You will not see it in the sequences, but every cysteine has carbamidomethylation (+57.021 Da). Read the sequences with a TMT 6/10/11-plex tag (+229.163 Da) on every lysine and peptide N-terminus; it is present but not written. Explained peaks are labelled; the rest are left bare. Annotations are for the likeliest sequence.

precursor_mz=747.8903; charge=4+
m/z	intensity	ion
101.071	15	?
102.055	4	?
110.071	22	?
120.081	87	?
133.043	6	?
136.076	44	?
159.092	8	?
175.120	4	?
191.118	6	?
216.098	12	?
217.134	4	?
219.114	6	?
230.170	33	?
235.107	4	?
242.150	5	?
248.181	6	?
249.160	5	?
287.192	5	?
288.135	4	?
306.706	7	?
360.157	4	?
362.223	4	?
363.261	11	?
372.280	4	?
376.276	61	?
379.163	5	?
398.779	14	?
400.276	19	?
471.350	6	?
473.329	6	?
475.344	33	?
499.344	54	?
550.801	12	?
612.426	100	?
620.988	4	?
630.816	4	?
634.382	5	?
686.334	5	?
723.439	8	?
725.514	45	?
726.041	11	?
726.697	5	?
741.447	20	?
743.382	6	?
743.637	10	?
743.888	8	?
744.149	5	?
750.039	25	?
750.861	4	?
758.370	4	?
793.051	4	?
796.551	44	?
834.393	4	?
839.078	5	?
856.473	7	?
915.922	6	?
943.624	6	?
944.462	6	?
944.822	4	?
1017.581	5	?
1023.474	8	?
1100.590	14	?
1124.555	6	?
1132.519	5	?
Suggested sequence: not identified
Observed mass: 2987.532 Da

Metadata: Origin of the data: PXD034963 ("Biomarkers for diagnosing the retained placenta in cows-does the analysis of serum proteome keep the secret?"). The sample comes from Bos taurus. The sample: material: serum; time: 12-24 h after calving; mixed groups: retained placenta and physiologic puerperium samples plus pooled internal standard. The proteins underwent trypsin digestion. MS instrument: Q Exactive.